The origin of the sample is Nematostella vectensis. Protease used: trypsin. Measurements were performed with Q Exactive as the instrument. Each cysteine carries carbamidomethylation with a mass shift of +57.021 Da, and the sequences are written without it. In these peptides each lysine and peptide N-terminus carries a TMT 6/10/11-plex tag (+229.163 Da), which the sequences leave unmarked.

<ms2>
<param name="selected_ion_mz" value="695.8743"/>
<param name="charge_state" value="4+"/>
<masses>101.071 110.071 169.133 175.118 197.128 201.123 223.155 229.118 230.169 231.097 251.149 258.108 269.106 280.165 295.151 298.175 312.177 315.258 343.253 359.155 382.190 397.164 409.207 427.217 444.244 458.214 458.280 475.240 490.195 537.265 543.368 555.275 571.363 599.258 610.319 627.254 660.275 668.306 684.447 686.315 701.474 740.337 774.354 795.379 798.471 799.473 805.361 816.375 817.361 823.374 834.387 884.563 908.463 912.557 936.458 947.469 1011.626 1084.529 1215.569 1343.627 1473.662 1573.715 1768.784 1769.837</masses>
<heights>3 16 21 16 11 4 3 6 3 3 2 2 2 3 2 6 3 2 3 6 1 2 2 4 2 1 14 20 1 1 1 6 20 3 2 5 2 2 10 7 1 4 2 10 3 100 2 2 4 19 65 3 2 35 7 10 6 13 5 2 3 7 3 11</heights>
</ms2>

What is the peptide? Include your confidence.
IDLLDLVPVTEQMHIPFDYHR
Est. probability: 0.99

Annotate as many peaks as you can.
{"799.473": "b5", "834.387": "y6", "912.557": "b6", "169.133": "internal-VP-CO", "475.240": "y3", "571.363": "b3", "110.071": "Imm-H", "175.118": "y1", "458.280": "b2", "1084.529": "y8", "197.128": "internal-VP", "1769.837": "y14", "684.447": "b4", "947.469": "y7", "1573.715": "y12", "686.315": "internal-PVTEQM", "298.175": "internal-PVT", "359.155": "internal-TEQ", "555.275": "internal-PVTEQ", "229.118": "internal-DL", "1011.626": "b7", "1215.569": "y9", "427.217": "internal-PVTE", "201.123": "internal-VT", "817.361": "y6-NH3", "343.253": "b1", "230.169": "whole tag", "884.563": "a6", "312.177": "y2", "231.097": "internal-TE", "280.165": "internal-PVT-H2O", "101.071": "Imm-Q", "223.155": "internal-HI-CO", "251.149": "internal-HI", "1343.627": "y10", "397.164": "internal-QMH", "660.275": "internal-PFDYH", "269.106": "internal-MH", "295.151": "y2-NH3", "816.375": "y6-H2O", "315.258": "a1", "258.108": "internal-EQ", "382.190": "internal-MHI", "458.214": "y3-NH3", "490.195": "internal-TEQM", "543.368": "a3"}

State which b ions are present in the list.
b1, b2, b3, b4, b5, b6 and b7.